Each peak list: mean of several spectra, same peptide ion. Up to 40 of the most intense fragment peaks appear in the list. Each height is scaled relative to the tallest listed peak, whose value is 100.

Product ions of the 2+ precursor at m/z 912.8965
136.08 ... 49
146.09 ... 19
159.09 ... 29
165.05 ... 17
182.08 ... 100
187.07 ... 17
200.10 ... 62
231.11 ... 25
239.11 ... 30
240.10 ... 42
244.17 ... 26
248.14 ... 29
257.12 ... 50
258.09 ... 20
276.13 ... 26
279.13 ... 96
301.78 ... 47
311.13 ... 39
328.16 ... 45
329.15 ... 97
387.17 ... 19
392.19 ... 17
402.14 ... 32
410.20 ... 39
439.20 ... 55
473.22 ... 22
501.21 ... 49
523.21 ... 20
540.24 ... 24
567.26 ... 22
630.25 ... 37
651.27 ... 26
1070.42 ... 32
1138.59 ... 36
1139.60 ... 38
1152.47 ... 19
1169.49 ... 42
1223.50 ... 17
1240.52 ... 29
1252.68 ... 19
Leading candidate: SGPC[+57.0215]VEGGPDNVAQQFY [near certain]
PTMs: carbamidomethylation on C4
Molecular formula: C78H113N21O28S
Calculated monoisotopic mass: 1823.7785 Da
Intensity explained: 47%
Bonds covered: 8 of 16
Organism: Escherichia coli
Stretches of unproven order: S1-C4, G7-N11
Peaks accounted for:
mz,ion
182.08,y1
329.15,y2
402.14,b4
501.21,b5
630.25,b6
1070.42,b11
1169.49,b12
1240.52,b13
311.13,y2-H2O
439.20,y3-H2O
567.26,y4-H2O
1152.47,b12-NH3
1223.50,b13-NH3
473.22,a5
328.16,int AQQ
136.08,imm(Y)

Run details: The sample originates from Escherichia coli. Fragmentation mode: HCD.